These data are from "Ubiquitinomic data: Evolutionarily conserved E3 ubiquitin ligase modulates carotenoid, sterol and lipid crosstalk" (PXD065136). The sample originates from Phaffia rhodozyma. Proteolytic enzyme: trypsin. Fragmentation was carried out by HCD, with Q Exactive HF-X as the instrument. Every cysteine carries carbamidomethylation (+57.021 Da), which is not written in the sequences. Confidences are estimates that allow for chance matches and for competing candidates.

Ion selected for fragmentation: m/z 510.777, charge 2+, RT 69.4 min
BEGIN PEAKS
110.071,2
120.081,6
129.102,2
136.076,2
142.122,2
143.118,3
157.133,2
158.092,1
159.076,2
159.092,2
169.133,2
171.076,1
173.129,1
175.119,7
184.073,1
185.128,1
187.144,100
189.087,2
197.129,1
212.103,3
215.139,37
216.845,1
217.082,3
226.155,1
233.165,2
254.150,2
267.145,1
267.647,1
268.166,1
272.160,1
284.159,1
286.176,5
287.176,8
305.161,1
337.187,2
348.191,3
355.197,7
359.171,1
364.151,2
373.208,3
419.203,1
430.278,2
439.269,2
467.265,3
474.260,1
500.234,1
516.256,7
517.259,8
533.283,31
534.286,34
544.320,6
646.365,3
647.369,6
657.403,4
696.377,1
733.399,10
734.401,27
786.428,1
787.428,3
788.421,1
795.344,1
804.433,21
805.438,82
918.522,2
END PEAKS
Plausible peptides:
#1 TDFLNGVVR | probable, 90%
Chemical formula: C45H73N13O14
Monoisotopic mass: 1019.5400 Da
Explained intensity: 7%
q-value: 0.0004
From protein: Exocyst subunit-Sec10p (A0A0F7SEM0)
Position in protein: 838-846
Protein's organism: Phaffia rhodozyma
Neutral mass: 1019.539 Da
Residues the ladder does not order: T1-D2, G6-V8
Annotated peaks:
y1 175.119
y4 430.278
y5 544.320
y6 657.403
b2 217.082
b3 364.151
y1-NH3 158.092
a2 189.087
F immonium 120.081
Probable second peptide in the scan: TLASIPNFR/2 at m/z 509.79, with b2 215.139, b3 286.176, b4 373.208, y4 533.283, y5 646.365, y6 733.399, y7 804.433